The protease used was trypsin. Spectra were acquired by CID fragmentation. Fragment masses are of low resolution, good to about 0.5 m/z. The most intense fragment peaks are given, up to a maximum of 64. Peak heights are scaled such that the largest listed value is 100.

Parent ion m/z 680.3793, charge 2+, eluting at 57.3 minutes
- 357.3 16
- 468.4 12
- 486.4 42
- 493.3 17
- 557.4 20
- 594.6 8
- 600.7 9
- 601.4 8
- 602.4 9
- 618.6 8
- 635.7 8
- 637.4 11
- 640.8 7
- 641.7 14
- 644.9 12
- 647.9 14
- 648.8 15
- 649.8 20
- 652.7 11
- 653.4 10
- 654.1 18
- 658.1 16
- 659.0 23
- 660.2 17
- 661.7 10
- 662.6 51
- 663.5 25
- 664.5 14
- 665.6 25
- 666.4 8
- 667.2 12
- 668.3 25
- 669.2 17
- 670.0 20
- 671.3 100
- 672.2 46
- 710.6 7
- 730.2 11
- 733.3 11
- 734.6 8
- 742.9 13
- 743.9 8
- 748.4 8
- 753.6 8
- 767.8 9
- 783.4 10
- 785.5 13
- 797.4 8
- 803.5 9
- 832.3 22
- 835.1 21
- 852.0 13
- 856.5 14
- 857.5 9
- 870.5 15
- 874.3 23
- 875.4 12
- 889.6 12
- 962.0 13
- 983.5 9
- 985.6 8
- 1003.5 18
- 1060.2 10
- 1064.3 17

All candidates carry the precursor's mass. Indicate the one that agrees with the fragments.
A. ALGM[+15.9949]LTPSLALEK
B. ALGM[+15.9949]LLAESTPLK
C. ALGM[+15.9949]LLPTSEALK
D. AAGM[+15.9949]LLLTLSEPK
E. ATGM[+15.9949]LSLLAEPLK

Candidate E. A count of matched b and y ions gives 3 for A, 4 for B, 3 for C, 1 for D and 12 for E.

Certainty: highly likely
Assigned peaks: p-H2O++ = 671.3 | y4+ = 486.4 | b9+ = 874.3 | y5+ = 557.4 | b10+ = 1003.5 | y3+ = 357.3 | y8+ = 870.5 | b9-H2O+ = 856.5 | b8-H2O+ = 785.5 | y12++ = 644.9 | b9+ M+1 = 875.4 | y7+ = 783.4 | b8+ = 803.5 | y9+ = 983.5 | b9-H2O+ M+1 = 857.5 | b10-H2O+ = 985.6 | y11++ = 594.6